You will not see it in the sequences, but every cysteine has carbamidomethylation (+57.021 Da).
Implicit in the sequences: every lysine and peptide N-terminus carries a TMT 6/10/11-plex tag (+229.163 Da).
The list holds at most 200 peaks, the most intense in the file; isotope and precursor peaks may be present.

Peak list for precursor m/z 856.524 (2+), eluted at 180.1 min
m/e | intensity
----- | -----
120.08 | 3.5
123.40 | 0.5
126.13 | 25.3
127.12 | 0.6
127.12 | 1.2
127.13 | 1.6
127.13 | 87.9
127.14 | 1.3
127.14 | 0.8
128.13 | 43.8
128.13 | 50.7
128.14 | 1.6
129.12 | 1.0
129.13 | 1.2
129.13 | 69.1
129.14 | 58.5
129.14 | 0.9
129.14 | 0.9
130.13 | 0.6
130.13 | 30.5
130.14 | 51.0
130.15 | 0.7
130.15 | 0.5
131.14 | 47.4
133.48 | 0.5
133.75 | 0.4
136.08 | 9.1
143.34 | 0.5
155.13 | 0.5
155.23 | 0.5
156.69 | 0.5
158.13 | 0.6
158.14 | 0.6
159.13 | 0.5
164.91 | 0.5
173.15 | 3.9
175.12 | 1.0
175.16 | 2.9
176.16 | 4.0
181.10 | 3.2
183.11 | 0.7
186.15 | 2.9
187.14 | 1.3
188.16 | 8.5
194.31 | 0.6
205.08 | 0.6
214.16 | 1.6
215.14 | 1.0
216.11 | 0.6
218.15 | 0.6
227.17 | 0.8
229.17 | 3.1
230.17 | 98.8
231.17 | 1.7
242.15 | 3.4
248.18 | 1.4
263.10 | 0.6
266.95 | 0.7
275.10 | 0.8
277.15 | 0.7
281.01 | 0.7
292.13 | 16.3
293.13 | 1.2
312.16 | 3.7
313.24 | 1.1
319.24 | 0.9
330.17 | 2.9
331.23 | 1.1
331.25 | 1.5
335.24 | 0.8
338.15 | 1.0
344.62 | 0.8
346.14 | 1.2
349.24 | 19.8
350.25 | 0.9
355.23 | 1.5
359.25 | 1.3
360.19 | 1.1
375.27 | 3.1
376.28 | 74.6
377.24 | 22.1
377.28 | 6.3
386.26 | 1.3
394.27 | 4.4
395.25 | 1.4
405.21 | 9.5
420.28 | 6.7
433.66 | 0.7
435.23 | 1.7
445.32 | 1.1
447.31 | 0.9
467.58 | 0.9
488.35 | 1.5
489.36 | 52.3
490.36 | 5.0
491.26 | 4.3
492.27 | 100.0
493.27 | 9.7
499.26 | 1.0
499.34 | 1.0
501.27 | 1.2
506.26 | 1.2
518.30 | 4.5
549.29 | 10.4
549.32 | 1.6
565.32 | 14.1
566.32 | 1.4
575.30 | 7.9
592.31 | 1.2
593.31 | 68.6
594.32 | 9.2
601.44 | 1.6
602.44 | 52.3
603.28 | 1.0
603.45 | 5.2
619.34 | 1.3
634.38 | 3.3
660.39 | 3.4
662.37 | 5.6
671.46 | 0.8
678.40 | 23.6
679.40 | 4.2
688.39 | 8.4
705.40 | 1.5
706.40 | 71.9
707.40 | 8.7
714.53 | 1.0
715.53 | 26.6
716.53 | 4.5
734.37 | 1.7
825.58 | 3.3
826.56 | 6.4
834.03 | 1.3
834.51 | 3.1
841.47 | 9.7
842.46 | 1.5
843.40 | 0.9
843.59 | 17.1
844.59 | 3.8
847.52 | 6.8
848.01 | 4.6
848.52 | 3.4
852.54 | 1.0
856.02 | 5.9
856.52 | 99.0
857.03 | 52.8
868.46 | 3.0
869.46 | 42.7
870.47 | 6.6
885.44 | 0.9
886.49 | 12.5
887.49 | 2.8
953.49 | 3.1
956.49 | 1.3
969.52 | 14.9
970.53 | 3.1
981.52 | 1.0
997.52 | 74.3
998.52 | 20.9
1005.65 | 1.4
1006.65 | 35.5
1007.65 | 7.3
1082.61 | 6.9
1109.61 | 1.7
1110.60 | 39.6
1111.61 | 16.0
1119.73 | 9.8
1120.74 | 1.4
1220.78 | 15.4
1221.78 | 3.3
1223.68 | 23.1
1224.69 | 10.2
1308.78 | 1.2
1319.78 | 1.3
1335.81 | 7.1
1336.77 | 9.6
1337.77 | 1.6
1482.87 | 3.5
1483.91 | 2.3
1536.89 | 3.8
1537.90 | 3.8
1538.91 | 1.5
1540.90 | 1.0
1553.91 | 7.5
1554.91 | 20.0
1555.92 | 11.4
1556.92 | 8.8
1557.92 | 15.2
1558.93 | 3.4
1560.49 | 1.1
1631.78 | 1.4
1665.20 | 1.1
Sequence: FDTIYQILLK
Certainty: almost certain, 99%
Formula: C77[13C]8H136N14[15N]2O20
Monoisotopic mass: 1711.0326 Da
Backbone bonds with an ion: 9 of 9
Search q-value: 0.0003
Source protein: E3 ubiquitin/ISG15 ligase TRIM25 (TRIM25, Q14258)
Position in protein: 274-283
Protein's organism: Homo sapiens
Precursor neutral mass: 1711.033 Da
Residues whose order the peaks leave open: none
Fragment assignments: 120.08 imm F, 126.13 tag reporter, 127.12 tag reporter, 127.12 tag reporter, 127.13 tag reporter, 127.13 tag reporter, 127.14 tag reporter, 127.14 tag reporter, 128.13 tag reporter, 128.13 tag reporter, 128.14 tag reporter, 129.12 tag reporter, 129.13 tag reporter, 129.13 tag reporter, 129.14 tag reporter, 129.14 tag reporter, 129.14 tag reporter, 130.13 tag reporter, 130.13 tag reporter, 130.14 tag reporter, 130.15 tag reporter, 130.15 tag reporter, 131.14 tag reporter, 136.08 imm Y, 187.14 internal TI-CO, 214.16 internal QI-CO, 215.14 internal TI, 227.17 internal IL, 230.17 intact tag, 231.17 intact tag 13C, 242.15 internal QI, 277.15 internal IY, 292.13 internal YQ, 293.13 internal YQ 13C, 312.16 internal DTI-H2O, 330.17 internal DTI, 349.24 a1, 350.25 a1 13C, 355.23 internal QIL, 359.25 y1-NH3, 376.28 y1, 377.24 b1, 377.28 y1 13C, 405.21 internal IYQ, 489.36 y2, 490.36 y2 13C, 492.27 b2, 493.27 b2 13C, 506.26 internal TIYQ, 518.30 internal IYQI, 565.32 a3, 566.32 a3 13C, 575.30 b3-H2O, 593.31 b3, 594.32 b3 13C, 602.44 y3, 603.45 y3 13C, 678.40 a4, 679.40 a4 13C, 688.39 b4-H2O, 706.40 b4, 707.40 b4 13C, 715.53 y4, 716.53 y4 13C, 826.56 y5-NH3, 841.47 a5, 842.46 a5 13C, 843.59 y5, 844.59 y5 13C, 847.52 prec-H2O²⁺, 848.01 prec-NH3²⁺, 848.52 prec-NH3²⁺ 13C, 856.52 prec²⁺, 857.03 prec²⁺ 13C, 869.46 b5, 870.47 b5 13C, 969.52 a6, 970.53 a6 13C, 997.52 b6, 998.52 b6 13C, 1006.65 y6, 1007.65 y6 13C, 1082.61 a7, 1110.60 b7, 1111.61 b7 13C, 1119.73 y7, 1120.74 y7 13C, 1220.78 y8, 1221.78 y8 13C, 1223.68 b8, 1224.69 b8 13C, 1308.78 a9, 1335.81 y9, 1336.77 b9, 1337.77 b9 13C

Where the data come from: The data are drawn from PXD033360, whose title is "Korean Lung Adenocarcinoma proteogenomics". This sample is of Homo sapiens origin. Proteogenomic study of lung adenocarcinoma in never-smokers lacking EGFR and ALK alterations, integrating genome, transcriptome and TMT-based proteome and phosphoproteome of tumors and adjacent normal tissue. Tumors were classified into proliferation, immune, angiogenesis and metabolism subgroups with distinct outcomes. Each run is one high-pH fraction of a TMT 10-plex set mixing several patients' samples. Recorded for this sample: material: lung tissue; clinical group: never-smoker lung adenocarcinoma without EGFR or ALK alteration; extract: tryptic peptides, high-pH reversed-phase fraction, global proteome; fraction: 8. Enzyme: trypsin. The spectra come from Q Exactive, and fragmentation was by HCD.